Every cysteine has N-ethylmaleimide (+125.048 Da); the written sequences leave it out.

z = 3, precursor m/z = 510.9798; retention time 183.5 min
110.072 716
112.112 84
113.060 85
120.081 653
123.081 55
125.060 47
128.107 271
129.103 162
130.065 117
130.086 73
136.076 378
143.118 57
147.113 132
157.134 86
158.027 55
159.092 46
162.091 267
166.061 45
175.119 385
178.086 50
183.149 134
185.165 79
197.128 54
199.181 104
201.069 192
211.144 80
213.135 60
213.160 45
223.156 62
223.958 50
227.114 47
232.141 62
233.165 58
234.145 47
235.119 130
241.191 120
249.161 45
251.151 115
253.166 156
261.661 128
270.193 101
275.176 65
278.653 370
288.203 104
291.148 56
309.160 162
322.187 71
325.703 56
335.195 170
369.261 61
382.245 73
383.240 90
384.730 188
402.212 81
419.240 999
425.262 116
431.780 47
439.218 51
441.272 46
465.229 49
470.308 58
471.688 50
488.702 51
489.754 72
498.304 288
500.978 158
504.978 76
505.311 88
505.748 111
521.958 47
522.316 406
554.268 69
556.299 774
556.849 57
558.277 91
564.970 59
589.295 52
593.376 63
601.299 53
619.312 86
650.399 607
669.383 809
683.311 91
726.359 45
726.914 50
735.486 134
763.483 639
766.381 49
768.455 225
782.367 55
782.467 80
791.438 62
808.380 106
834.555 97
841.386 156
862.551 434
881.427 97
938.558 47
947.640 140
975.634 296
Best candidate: no confident match

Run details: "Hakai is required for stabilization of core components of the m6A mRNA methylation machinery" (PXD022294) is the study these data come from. The sample derives from Drosophila melanogaster. Recorded for this sample: strain: S2R+; material: cells; genotype: control knockdown (lacZ dsRNA). Proteins were subjected to digestion with trypsin. Peptides were fragmented with HCD and the spectra were recorded on Q Exactive Plus.